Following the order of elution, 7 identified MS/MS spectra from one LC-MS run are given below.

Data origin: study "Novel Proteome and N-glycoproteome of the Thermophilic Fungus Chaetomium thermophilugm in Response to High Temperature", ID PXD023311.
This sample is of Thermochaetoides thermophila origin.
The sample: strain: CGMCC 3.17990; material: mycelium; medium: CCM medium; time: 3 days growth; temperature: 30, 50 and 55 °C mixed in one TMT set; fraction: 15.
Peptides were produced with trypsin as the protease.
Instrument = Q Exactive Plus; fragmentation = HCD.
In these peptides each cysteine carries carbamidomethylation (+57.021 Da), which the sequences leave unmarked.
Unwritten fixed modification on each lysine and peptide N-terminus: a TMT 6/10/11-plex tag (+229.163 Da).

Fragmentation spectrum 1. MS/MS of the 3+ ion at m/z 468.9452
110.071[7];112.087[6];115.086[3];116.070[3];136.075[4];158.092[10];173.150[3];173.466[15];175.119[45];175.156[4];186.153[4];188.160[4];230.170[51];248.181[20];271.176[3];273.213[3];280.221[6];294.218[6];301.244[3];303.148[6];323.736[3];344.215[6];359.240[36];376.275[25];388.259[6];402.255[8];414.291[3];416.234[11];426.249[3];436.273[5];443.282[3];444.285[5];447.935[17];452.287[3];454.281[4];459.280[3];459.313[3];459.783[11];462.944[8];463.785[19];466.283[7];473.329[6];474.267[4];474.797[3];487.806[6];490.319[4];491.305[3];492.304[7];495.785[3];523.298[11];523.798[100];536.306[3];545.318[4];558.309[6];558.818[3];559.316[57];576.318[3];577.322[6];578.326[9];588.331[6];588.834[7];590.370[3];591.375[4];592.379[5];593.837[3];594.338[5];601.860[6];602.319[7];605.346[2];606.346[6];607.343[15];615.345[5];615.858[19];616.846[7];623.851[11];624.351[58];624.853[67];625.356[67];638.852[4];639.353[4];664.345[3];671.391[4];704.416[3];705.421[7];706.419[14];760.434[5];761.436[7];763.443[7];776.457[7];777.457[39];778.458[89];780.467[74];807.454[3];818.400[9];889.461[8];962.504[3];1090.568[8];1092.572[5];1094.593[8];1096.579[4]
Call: KSEQDALR
Confidence: 99%
Alternative assignments: none found
Modified residues: only the fixed ones; Calculated monoisotopic mass: 1403.8138 Da; Backbone bonds with an ion: 6 of 7
Fragment ions: 112.09 -> imm(R-NH3), 158.09 -> y1-NH3, 175.12 -> y1, 230.17 -> tag ion, 271.18 -> y2-NH3, 294.22 -> b1^2, 359.24 -> y3, 402.26 -> b3^2, 462.94 -> prec-H2O^3, 466.28 -> b4^2, 474.27 -> y4, 523.80 -> b5^2, 559.32 -> b6^2, 602.32 -> y5, 607.34 -> b7-NH3^2, 615.86 -> b7^2, 818.40 -> y7

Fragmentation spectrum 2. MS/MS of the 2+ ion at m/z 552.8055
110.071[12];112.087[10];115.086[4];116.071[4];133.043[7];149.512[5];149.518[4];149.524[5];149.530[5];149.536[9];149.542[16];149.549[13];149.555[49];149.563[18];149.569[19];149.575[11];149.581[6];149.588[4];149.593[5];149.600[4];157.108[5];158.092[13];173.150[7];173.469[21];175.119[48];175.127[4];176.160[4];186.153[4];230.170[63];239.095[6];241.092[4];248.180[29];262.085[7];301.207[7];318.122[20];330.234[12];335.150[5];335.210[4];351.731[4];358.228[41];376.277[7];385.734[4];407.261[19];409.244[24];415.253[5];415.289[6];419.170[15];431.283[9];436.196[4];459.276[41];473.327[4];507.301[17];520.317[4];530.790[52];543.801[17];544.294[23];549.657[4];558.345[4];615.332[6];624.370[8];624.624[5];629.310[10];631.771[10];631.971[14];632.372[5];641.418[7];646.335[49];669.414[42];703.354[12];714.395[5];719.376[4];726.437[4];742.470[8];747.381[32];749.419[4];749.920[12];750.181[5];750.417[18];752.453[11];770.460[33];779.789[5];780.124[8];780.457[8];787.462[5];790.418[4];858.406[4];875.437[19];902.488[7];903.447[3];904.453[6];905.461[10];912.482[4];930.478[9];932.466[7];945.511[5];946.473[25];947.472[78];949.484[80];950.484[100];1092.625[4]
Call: QTPLTCR
Confidence: 98%
Alternative assignments: none found
Modified residues: only the fixed ones; Calculated monoisotopic mass: 1103.5960 Da; Backbone bonds with an ion: 5 of 6
Fragment ions: 112.09 -> imm(R-NH3), 133.04 -> imm(C(cam)), 157.11 -> y1-H2O, 158.09 -> y1-NH3, 175.12 -> y1, 230.17 -> tag ion, 318.12 -> y2-NH3, 330.23 -> a1, 335.15 -> y2, 358.23 -> b1, 419.17 -> y3-NH3, 431.28 -> a2, 436.20 -> y3, 459.28 -> b2, 543.80 -> prec-H2O^2, 544.29 -> prec-NH3^2, 629.31 -> y5-NH3, 641.42 -> a4, 646.34 -> y5, 669.41 -> b4, 742.47 -> a5, 747.38 -> y6, 752.45 -> b5-H2O, 770.46 -> b5, 912.48 -> b6-H2O

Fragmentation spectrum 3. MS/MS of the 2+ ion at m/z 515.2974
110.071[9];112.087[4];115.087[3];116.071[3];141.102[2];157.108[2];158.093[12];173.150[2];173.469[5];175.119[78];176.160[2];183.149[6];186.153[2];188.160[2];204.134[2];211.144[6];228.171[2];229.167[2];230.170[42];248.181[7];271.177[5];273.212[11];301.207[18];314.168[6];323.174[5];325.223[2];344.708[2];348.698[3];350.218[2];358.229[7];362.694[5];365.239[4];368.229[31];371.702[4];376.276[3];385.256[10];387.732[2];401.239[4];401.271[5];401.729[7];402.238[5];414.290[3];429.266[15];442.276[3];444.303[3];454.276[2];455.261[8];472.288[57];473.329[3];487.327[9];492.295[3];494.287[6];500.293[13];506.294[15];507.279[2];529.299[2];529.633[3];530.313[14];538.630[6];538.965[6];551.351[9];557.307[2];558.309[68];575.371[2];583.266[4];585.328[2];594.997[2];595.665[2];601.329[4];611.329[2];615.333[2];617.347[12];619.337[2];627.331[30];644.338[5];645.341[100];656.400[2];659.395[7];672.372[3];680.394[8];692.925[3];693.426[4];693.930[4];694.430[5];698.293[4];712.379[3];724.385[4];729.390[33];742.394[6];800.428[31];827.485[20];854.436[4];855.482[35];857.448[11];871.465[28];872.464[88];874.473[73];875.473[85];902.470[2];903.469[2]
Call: AGAESPLR
Confidence: 99%
Alternative assignments: none found
Modified residues: only the fixed ones; Calculated monoisotopic mass: 1028.5817 Da; Backbone bonds with an ion: 7 of 7
Fragment ions: 112.09 -> imm(R-NH3), 157.11 -> y1-H2O, 158.09 -> y1-NH3, 175.12 -> y1, 183.15 -> PL-CO internal, 211.14 -> PL internal, 230.17 -> tag ion, 271.18 -> y2-NH3, 273.21 -> a1, 301.21 -> b1, 358.23 -> b2, 368.23 -> y3-NH3, 385.26 -> y3, 401.27 -> a3, 429.27 -> b3, 454.28 -> y4-H2O, 455.26 -> y4-NH3, 472.29 -> y4, 506.29 -> prec-H2O^2, 530.31 -> a4, 558.31 -> b4, 601.33 -> y5, 617.35 -> a5, 627.33 -> b5-H2O, 645.34 -> b5, 672.37 -> y6, 724.39 -> b6-H2O, 729.39 -> y7, 742.39 -> b6, 827.49 -> a7, 855.48 -> b7

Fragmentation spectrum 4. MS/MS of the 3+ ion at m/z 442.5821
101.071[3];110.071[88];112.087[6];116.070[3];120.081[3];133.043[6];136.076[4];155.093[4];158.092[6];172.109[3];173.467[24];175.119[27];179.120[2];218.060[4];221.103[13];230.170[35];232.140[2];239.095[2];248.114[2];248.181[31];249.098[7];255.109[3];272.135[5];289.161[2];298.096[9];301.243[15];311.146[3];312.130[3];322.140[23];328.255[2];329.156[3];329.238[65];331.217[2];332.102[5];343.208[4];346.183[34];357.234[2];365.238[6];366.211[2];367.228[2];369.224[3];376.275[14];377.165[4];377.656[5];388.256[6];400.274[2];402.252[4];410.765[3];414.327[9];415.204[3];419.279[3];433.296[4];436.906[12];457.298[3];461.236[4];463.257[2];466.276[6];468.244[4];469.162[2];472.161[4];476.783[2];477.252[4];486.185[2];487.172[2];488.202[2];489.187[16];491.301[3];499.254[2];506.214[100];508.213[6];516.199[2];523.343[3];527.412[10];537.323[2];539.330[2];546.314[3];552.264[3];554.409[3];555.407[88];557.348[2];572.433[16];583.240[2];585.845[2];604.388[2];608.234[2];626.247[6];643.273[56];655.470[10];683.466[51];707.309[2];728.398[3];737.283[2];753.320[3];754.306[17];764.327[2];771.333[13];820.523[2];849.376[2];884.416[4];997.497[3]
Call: VLLQHCGNR
Confidence: 99%
Alternative assignments: none found
Modified residues: only the fixed ones; Calculated monoisotopic mass: 1324.7237 Da; Backbone bonds with an ion: 8 of 8
Fragment ions: 101.07 -> imm(Q), 110.07 -> imm(H), 112.09 -> imm(R-NH3), 133.04 -> imm(C(cam)), 158.09 -> y1-NH3, 175.12 -> y1, 218.06 -> CG internal, 230.17 -> tag ion, 272.14 -> y2-NH3, 289.16 -> y2, 298.10 -> HC internal, 301.24 -> a1, 322.14 -> y5^2, 329.16 -> y3-NH3, 329.24 -> b1, 332.10 -> CGN internal, 346.18 -> y3, 377.66 -> y6-NH3^2, 402.25 -> b5-NH3^2, 410.77 -> b5^2, 414.33 -> a2, 436.91 -> prec-NH3^3, 469.16 -> HCGN internal, 488.20 -> y4-H2O, 489.19 -> y4-NH3, 499.25 -> y8^2, 506.21 -> y4, 527.41 -> a3, 555.41 -> b3, 626.25 -> y5-NH3, 643.27 -> y5, 655.47 -> a4, 683.47 -> b4, 754.31 -> y6-NH3, 771.33 -> y6, 820.52 -> b5, 884.42 -> y7, 997.50 -> y8

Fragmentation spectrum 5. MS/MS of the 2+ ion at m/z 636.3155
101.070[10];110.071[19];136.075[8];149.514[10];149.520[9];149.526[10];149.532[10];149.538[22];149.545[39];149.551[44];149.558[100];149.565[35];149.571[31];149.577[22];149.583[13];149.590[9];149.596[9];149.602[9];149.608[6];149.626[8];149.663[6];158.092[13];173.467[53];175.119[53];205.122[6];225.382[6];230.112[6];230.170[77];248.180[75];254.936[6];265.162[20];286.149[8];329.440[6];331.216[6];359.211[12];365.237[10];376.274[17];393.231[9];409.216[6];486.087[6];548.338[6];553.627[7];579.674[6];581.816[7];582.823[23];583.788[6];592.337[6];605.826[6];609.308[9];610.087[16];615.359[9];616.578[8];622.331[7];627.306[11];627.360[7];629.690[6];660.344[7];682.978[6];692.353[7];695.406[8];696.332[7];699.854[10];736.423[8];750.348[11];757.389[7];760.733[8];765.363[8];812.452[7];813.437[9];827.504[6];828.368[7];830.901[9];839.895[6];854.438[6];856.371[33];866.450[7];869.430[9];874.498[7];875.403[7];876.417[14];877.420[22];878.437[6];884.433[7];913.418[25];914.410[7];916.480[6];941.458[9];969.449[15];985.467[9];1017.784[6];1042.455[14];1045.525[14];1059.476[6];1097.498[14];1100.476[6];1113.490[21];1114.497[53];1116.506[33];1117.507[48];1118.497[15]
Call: EYSSCLQR
Confidence: 90%
Alternative assignments: none found
Modified residues: only the fixed ones; Calculated monoisotopic mass: 1270.6179 Da; Backbone bonds with an ion: 7 of 7
Fragment ions: 101.07 -> imm(Q), 136.08 -> imm(Y), 158.09 -> y1-NH3, 175.12 -> y1, 230.17 -> tag ion, 286.15 -> y2-NH3, 331.22 -> a1, 359.21 -> b1, 609.31 -> b3, 627.31 -> prec-H2O^2, 696.33 -> b4, 750.35 -> y6, 828.37 -> a5, 856.37 -> b5, 913.42 -> y7, 941.46 -> a6, 969.45 -> b6, 1097.50 -> b7

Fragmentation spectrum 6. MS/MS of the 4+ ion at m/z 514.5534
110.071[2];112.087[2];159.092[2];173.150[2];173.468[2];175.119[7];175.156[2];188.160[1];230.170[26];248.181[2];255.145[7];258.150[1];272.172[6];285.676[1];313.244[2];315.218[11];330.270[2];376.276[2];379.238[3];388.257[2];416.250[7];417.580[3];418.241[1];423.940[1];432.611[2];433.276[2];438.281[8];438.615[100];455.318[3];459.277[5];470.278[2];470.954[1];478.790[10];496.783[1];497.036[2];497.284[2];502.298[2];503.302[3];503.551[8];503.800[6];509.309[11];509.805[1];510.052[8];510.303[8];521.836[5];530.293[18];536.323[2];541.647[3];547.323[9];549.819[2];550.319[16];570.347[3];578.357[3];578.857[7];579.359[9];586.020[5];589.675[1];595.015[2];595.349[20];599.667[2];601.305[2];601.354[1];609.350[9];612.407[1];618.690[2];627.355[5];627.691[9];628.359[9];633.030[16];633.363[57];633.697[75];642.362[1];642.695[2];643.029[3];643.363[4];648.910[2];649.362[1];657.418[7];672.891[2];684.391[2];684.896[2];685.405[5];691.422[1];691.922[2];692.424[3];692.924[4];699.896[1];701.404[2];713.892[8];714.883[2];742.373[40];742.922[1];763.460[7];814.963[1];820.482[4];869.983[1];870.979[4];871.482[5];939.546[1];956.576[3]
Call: WNPDKPTEKPR
Confidence: 99%
Alternative assignments: none found
Modified residues: only the fixed ones; Calculated monoisotopic mass: 2054.1881 Da; Backbone bonds with an ion: 7 of 10
Fragment ions: 112.09 -> imm(R-NH3), 159.09 -> imm(W), 175.12 -> y1, 230.17 -> tag ion, 255.15 -> y2-NH3, 272.17 -> y2, 315.22 -> y3^2, 388.26 -> a1, 416.25 -> b1, 438.62 -> y7^3, 455.32 -> KP internal, 470.28 -> y6-NH3^2, 478.79 -> y6^2, 502.30 -> a2, 509.31 -> y9^3, 510.05 -> prec-H2O^4, 510.30 -> prec-NH3^4, 530.29 -> b2, 547.32 -> y10^3, 550.32 -> b5^2, 570.35 -> PDK internal, 595.35 -> b9^3, 612.41 -> y3-NH3, 648.91 -> y7-NH3^2, 657.42 -> y7^2, 684.39 -> NPDK internal, 685.41 -> KPTE internal, 713.89 -> b8^2, 742.37 -> b4, 763.46 -> y9^2, 820.48 -> y10^2, 939.55 -> y6-NH3, 956.58 -> y6

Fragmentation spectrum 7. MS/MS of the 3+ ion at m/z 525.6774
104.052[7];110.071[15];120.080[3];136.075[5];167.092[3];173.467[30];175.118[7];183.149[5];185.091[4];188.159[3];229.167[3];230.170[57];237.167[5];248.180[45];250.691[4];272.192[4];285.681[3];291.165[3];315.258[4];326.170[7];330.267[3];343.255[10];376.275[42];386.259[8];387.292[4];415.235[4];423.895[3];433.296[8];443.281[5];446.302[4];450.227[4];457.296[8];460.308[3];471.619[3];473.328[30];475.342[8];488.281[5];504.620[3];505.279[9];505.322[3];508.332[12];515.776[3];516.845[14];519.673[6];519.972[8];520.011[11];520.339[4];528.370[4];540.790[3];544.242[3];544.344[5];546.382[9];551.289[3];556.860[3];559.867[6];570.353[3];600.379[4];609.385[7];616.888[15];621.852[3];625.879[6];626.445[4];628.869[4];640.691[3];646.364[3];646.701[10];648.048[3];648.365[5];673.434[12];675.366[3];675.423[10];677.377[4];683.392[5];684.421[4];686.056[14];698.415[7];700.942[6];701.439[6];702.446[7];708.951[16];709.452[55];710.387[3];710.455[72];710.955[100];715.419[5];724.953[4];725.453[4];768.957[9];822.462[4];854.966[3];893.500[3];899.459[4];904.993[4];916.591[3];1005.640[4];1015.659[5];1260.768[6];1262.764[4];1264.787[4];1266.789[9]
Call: LNINTGKK
Confidence: 90%
Alternative assignments: none found
Modified residues: only the fixed ones; Calculated monoisotopic mass: 1574.0124 Da; Backbone bonds with an ion: 5 of 7
Fragment ions: 230.17 -> tag ion, 315.26 -> a1, 343.26 -> b1, 376.28 -> y1, 446.30 -> y4^2, 457.30 -> b2, 519.67 -> prec-H2O^3, 559.87 -> y6^2, 600.38 -> b7^2, 616.89 -> y7^2, 684.42 -> b4, 1005.64 -> y5